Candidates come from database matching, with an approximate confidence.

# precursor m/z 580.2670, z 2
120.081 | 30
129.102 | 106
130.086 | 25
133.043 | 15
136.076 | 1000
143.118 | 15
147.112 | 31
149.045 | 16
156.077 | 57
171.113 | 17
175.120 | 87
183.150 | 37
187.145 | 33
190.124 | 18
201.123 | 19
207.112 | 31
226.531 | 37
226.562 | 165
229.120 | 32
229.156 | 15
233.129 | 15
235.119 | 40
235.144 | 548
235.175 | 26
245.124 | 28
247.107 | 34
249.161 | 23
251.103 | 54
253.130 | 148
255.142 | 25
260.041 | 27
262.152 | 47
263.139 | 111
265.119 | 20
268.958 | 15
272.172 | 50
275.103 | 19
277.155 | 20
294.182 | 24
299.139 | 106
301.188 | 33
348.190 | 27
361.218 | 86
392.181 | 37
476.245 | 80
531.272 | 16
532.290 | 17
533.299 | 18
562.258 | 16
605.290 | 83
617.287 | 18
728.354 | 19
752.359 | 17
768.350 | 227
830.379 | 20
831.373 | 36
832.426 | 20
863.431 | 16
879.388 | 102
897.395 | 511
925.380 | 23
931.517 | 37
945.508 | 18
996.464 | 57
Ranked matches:
1. YVEYEDVSR: 99%
PTMs: none
Calculated mass: 1158.5193 Da
Explained intensity: 65%
Cleavages seen: 8 of 8
Taxon: Fervidobacterium changbaicum
Measured neutral mass: 1158.519 Da
Identified fragments: 136.076 imm. Y, 235.144 a2, 897.395 y7, 768.350 y6, 263.139 b2, 879.388 y7-H2O, 175.120 y1, 361.218 y3, 605.290 y5, 476.245 y4, 996.464 y8, 262.152 y2, 392.181 b3, 229.120 int(VE), 245.124 b2-H2O, 201.123 int(VE-CO)

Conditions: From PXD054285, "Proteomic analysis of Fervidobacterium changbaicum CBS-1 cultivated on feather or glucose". The sample is from Fervidobacterium changbaicum. Bead-beating protein extraction, short SDS-PAGE migration, single band excision, cysteine alkylation, trypsin digestion; Exploris 480 data-dependent acquisition, label-free spectral counting. Conditions of this sample: strain: CBS-1; genome: CP026721. Peptides were produced with trypsin as the protease. Run on Orbitrap Exploris 480.